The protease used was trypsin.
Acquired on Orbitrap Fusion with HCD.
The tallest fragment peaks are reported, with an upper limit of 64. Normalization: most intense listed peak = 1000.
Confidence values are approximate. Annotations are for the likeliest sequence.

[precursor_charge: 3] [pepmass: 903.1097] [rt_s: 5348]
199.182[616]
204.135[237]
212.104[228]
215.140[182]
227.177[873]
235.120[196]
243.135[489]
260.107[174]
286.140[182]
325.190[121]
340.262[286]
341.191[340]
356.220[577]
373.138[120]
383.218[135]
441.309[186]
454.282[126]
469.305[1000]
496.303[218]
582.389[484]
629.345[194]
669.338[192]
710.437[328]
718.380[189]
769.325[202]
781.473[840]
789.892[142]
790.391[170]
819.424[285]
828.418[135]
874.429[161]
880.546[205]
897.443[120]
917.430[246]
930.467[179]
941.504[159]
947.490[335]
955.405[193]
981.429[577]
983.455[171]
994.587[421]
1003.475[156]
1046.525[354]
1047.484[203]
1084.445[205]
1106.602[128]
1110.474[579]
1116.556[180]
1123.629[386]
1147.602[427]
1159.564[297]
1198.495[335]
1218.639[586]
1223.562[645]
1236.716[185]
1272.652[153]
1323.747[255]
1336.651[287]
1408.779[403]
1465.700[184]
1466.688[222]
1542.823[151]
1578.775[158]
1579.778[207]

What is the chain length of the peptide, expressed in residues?
The peptide is 22 residues long.

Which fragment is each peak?
383.218 y3+ +AHR | 496.303 y4+ +L | 710.437 y6+ +TI | 781.473 y7+ +A | 880.546 y8+ +V | 994.587 y9+ +N | 1123.629 y10+ +E | 1236.716 y11+ +L | 1323.747 y12+ +S | 235.120 b2+ +HP | 769.325 b6+ | 955.405 b7+ +W | 1084.445 b8+ +E | 1198.495 b9+ +N | 1106.602 y10-NH3+ | 897.443 precursor-NH3+++

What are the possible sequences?
1) HPENYQWENWSLENVATILAHR: 99%
Probably co-isolated: IILEIIEGM(+15.99)C(+57.02)YLHGK (2+, m/z 902.98): 204.135 y2+ | 227.177 b2+ | 340.262 b3+ | 454.282 y4+ | 469.305 b4+ | 582.389 b5+ | 981.429 y8+ | 1110.474 y9+ | 1223.562 y10+ | 1336.651 y11+ | 1465.700 y12+ | 1578.775 y13+